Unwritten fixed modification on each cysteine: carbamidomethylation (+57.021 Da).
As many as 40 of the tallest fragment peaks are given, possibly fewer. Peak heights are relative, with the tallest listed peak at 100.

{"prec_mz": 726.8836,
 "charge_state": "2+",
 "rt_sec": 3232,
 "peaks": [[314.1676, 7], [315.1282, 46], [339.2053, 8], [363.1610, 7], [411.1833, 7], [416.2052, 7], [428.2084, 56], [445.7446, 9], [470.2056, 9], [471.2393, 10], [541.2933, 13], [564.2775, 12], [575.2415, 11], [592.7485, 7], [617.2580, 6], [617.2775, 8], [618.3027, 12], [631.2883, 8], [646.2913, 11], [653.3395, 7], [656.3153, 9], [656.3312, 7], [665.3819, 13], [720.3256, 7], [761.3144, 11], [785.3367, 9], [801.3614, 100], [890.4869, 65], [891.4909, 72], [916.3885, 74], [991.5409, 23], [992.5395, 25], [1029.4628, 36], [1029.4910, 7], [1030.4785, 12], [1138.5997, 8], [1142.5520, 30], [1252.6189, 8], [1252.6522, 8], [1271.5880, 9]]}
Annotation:
665.3819 → y5
890.4869 → y7 +PQ
445.7446 → y7++
991.5409 → y8 +T
1138.5997 → y9 +F
1252.6522 → y10 +N
618.3027 → y10-NH3++
891.4909 → y7 M+1
992.5395 → y8 M+1
Match: SLNFTPQIEYLK
Posterior probability: 90%
Modifications: none
Calculated mass: 1451.7660 Da
Intensity explained: 30%
Observed mass: 1451.753 Da

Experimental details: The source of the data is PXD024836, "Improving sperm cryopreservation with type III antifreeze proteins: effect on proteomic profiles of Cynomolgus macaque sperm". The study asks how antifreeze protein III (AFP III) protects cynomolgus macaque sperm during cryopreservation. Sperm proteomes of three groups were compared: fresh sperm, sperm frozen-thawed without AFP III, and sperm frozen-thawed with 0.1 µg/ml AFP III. Sample details: organism: Macaca fascicularis; material: sperm. The digestion used trypsin. The peptides were measured on timsTOF Pro.